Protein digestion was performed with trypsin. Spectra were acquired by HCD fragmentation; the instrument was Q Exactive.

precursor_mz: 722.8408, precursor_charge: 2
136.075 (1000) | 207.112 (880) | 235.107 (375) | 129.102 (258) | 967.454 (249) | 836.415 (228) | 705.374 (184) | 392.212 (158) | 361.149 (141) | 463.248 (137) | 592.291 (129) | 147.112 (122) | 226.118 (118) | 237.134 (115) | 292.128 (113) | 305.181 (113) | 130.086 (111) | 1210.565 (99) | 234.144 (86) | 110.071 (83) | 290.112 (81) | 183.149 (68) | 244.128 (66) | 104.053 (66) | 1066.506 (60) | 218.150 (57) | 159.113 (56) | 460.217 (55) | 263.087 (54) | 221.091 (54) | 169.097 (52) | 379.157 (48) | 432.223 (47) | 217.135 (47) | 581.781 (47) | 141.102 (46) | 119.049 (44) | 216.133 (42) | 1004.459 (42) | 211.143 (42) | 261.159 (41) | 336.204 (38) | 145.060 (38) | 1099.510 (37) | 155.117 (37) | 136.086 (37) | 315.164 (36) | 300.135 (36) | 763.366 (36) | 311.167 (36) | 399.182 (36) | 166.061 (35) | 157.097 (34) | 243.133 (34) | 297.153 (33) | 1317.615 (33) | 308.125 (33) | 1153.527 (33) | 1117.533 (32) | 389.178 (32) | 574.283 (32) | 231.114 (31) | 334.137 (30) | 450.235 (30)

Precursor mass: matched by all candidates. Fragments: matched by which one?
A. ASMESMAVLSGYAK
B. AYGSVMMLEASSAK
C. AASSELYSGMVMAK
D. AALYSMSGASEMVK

Which one? B, AYGSVMMLEASSAK.

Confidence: confident
Ion assignments:
- imm(Y), 136.075
- a2+, 207.112
- b2+, 235.107
- y1-H2O+, 129.102
- y9+, 967.454
- y8+, 836.415
- y7+, 705.374
- y4+, 392.212
- b4-H2O+, 361.149
- y5+, 463.248
- y6+, 592.291
- y1+, 147.112
- int(GSV-H2O), 226.118
- b3+, 292.128
- y3+, 305.181
- y1-NH3+, 130.086
- y12+, 1210.565
- int(YGS-H2O), 290.112
- int(GSV), 244.128
- imm(M), 104.053
- y2+, 218.150
- b5-H2O+, 460.217
- int(MM), 263.087
- int(YG), 221.091
- b4+, 379.157
- int(GS), 145.060
- int(LE), 243.133
- int(YGS), 308.125
- y6-H2O+, 574.283
- int(VM), 231.114